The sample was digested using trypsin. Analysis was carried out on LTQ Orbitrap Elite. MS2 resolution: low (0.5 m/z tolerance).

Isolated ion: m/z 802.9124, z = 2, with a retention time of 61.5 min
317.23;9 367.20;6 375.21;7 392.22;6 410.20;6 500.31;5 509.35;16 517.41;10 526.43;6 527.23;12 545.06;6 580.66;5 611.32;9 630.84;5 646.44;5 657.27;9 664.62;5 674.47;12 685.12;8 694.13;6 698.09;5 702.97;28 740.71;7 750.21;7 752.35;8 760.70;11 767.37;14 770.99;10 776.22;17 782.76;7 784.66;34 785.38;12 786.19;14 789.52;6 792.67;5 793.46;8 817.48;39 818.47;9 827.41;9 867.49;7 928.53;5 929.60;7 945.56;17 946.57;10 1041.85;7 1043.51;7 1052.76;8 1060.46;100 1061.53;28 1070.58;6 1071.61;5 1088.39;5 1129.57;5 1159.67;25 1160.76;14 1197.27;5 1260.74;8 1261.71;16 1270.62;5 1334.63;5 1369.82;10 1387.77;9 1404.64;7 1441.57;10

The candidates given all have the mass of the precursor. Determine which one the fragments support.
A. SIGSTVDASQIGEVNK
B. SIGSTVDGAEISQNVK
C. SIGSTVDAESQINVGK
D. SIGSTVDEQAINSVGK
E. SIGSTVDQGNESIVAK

E, that is, SIGSTVDQGNESIVAK. How many b and y ions match? 12 for A, 11 for B, 10 for C, 11 for D and 17 for E.

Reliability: 0.99
Fragment matches: y(3)+ or a(4)+ = 317.23, y(5)-NH3+ = 500.31, y(5)+ = 517.41, b(6)-H2O+ = 527.23, y(12)++ = 630.84, y(6)+ = 646.44, y(13)++ = 674.47, y(14)++ = 702.97, y(8)+ = 817.48, y(8)+ 13C = 818.47, b(9)-H2O+ = 827.41, y(9)-NH3+ = 928.53, y(9)+ = 945.56, y(9)+ 13C = 946.57, y(10)-NH3+ = 1043.51, y(10)+ = 1060.46, y(10)+ 13C = 1061.53, b(11)-H2O+ = 1070.58, y(11)+ = 1159.67, y(11)+ 13C = 1160.76, y(12)+ = 1260.74, b(13)-H2O+ = 1270.62, b(14)+ = 1387.77, y(14)+ = 1404.64